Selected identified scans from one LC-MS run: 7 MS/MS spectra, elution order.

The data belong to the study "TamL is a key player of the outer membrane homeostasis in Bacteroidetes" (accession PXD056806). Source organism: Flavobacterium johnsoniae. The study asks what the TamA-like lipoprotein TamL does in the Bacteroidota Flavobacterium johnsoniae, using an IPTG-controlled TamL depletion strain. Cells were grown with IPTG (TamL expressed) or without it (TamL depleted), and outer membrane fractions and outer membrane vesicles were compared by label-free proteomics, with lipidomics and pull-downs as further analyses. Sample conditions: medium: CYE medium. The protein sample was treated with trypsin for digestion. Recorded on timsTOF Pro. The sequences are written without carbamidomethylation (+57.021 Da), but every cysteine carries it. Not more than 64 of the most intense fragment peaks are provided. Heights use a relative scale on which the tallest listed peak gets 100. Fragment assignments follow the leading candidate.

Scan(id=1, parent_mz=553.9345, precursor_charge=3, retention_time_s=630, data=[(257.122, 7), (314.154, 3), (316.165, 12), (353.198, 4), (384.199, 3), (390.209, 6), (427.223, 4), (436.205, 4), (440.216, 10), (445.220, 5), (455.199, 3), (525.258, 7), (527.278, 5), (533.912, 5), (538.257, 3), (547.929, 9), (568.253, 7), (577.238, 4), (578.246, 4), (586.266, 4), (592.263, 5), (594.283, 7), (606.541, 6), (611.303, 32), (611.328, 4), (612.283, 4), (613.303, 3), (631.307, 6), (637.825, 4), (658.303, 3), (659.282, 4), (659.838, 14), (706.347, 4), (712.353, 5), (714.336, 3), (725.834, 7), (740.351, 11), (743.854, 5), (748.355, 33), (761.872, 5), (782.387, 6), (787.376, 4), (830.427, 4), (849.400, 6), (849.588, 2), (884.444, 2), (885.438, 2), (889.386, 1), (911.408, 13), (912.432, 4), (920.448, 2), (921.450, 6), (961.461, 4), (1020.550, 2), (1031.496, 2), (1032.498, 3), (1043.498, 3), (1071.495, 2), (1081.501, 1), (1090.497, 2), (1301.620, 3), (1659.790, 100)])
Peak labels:
611.303: y5
748.355: y6 +H
849.400: y7 +T
920.448: y8 +A
631.307: y12++
440.216: y13+++ +G
761.872: y15++ +GF
612.283: b7
740.351: b8 +Q
912.432: b10 +AT
525.258: b11++ +H
1301.620: y13-NH3
594.283: b7-H2O
1031.496: b11-H2O
712.353: a8
884.444: a10
547.929: prec-H2O+++
1659.790: prec
Likeliest peptide: HGFGGVGQATHGQHNR (confidence 0.90)
Calculated monoisotopic mass: 1658.7774 Da
Mass error: +2.6 ppm
Cleavages seen: 8 of 15
Measured neutral mass: 1658.782 Da

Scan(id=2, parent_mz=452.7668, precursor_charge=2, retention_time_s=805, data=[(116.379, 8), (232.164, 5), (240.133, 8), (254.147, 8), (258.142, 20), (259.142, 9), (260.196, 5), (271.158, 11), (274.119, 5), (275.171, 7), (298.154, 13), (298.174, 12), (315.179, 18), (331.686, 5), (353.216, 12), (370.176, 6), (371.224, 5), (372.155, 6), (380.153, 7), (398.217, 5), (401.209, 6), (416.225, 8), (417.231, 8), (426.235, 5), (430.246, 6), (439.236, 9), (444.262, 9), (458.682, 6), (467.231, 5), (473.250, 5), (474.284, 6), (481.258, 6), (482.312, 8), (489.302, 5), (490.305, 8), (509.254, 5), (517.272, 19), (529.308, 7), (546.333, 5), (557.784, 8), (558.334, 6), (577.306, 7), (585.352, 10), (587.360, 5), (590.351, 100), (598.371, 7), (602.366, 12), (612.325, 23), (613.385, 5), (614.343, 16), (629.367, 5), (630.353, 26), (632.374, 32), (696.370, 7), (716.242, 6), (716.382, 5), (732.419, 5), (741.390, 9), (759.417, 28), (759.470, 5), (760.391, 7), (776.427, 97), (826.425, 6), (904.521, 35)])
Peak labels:
275.171: y2 +QK
489.302: y4 +TI
590.351: y5 +T
776.427: y6 +W
315.179: b2 +KW
416.225: b3 +T
517.272: b4 +T
259.142: b4++
630.353: b5 +I
258.142: y2-NH3
371.224: y3-NH3
759.417: y6-NH3
298.154: b2-NH3
398.217: b3-H2O
741.390: b6-NH3
602.366: a5
904.521: prec
Likeliest peptide: KWTTIQK (confidence 0.99)
Calculated monoisotopic mass: 903.5178 Da
Mass error: +1.4 ppm
Cleavages seen: 5 of 6
Measured neutral mass: 903.519 Da

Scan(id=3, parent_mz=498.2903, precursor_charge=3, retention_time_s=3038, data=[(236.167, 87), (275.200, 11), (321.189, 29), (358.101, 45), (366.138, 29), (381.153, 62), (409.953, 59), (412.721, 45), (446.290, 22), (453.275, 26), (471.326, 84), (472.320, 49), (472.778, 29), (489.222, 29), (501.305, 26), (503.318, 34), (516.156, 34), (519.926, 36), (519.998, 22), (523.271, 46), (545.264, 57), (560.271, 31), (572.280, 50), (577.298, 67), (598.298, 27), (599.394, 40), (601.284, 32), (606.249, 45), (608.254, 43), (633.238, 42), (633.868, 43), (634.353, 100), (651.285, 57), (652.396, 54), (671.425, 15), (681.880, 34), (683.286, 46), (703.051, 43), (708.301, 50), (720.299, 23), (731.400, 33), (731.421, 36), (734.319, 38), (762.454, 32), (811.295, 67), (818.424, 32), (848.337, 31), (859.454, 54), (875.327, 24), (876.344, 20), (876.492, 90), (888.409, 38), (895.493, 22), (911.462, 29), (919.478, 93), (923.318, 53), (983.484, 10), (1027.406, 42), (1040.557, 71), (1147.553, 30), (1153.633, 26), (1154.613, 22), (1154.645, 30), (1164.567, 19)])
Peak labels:
471.326: y4
236.167: y4++
599.394: y5 +Q
762.454: y6 +Y
876.492: y7 +N
577.298: y9++ +NY
731.400: b6
859.454: y7-NH3
681.880: y11-NH3++
Likeliest peptide: LLINYNYQPVKK (confidence 0.90)
Calculated monoisotopic mass: 1491.8449 Da
Mass error: +2.8 ppm
Cleavages seen: 5 of 11
Measured neutral mass: 1491.849 Da

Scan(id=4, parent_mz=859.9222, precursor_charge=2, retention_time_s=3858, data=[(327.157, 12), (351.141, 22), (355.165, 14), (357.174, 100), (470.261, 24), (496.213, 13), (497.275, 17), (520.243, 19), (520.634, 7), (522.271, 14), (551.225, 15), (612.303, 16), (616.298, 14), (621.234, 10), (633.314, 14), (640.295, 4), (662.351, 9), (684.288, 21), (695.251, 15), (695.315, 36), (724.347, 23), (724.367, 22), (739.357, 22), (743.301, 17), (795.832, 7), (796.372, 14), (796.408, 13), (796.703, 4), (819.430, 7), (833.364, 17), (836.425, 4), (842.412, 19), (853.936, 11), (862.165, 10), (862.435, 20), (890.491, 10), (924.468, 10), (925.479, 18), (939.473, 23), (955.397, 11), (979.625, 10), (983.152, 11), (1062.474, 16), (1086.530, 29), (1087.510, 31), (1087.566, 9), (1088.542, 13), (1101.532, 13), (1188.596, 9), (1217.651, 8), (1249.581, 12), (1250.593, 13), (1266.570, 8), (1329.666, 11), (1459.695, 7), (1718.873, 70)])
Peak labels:
522.271: y4
836.425: y7 +LNS
1086.530: y9 +YS
1249.581: y10 +Y
357.174: b3 +IEN
470.261: b4 +I
633.314: b5 +Y
796.372: b6 +Y
1459.695: y12-NH3
616.298: b5-NH3
1250.593: y10 isotope
Likeliest peptide: IENIYYSLNSNNFK (confidence 0.90)
Calculated monoisotopic mass: 1717.8312 Da
Mass error: -0.8 ppm
Cleavages seen: 6 of 13
Measured neutral mass: 1717.830 Da

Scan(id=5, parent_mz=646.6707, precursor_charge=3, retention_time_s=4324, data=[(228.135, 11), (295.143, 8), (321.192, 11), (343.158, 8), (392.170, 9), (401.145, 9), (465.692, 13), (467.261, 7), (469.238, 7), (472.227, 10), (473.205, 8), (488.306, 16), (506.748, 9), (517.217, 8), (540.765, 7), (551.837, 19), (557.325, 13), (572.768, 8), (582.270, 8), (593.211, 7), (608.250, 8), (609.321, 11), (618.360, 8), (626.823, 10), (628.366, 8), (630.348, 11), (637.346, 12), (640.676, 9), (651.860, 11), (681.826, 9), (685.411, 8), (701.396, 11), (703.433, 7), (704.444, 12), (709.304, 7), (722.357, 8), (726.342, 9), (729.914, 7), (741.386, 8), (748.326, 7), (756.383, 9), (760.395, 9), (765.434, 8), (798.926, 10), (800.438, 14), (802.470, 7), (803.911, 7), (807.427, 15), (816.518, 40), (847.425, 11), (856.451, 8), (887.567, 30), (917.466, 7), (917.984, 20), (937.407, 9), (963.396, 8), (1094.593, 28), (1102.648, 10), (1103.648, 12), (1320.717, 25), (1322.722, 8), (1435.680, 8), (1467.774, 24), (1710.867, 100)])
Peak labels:
488.306: y4
703.433: y6 +SK
816.518: y7 +L
887.567: y8 +A
1102.648: y10 +NT
1320.717: y12 +SM
1467.774: y13 +F
1710.867: y15 +DQ
228.135: b2 +NL
343.158: b3 +D
685.411: y6-H2O
651.860: y12-H2O++
847.425: y15-NH3++
640.676: prec-H2O+++
1103.648: y10 isotope
Likeliest peptide: NLDQFSMNTALSKDILK (confidence 0.99)
Calculated monoisotopic mass: 1936.9928 Da
Mass error: -1.3 ppm
Cleavages seen: 9 of 16
Measured neutral mass: 1936.990 Da

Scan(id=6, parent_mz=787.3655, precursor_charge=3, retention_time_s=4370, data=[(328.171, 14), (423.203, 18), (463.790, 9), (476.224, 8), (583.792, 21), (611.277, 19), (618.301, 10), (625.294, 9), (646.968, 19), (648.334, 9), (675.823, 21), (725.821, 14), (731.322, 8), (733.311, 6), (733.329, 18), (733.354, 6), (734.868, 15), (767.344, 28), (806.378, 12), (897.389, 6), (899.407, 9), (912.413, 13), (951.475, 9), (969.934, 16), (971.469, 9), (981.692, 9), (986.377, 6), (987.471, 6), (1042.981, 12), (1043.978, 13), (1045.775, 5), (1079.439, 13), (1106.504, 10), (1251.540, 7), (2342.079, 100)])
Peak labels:
618.301: y6
733.329: y7 +D
767.344: y14++
1042.981: y19++
423.203: b3 +QFF
675.823: b12++
1106.504: y10-NH3
476.224: b4-H2O
Likeliest peptide: QFFAGLYGHTDLNYDPMSAGR (confidence 0.90)
Calculated monoisotopic mass: 2359.0692 Da
Mass error: +2.3 ppm
Cleavages seen: 6 of 20
Measured neutral mass: 2359.075 Da

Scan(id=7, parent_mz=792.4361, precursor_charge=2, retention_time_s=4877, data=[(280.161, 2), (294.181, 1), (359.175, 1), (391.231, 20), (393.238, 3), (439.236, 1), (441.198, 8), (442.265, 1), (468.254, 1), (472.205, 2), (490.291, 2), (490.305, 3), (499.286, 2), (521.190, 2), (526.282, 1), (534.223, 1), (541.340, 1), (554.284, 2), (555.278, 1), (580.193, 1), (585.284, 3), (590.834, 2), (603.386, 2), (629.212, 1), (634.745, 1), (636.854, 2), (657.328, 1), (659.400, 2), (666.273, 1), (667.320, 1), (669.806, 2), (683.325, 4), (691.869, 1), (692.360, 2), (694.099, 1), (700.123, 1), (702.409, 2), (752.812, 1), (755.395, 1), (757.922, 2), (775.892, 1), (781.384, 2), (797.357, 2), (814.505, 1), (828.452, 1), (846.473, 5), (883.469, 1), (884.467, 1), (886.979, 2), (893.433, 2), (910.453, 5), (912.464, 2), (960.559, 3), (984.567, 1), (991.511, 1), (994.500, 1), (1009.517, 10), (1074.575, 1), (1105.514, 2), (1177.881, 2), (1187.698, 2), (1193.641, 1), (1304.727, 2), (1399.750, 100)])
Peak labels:
294.181: y2 +FK
391.231: y3 +P
490.305: y4 +V
603.386: y5 +L
846.473: y7 +EN
1074.575: y9 +DL
1399.750: y12 +PDI
1193.641: b11
828.452: y7-H2O
691.869: y12-NH3++
441.198: internal PDID
472.205: internal DLEN
554.284: internal PDIDL
683.325: internal PDIDLE
Likeliest peptide: AIPDIDLENLVPFK (confidence 0.99)
Calculated monoisotopic mass: 1582.8607 Da
Mass error: -1.9 ppm
Cleavages seen: 7 of 13
Measured neutral mass: 1582.858 Da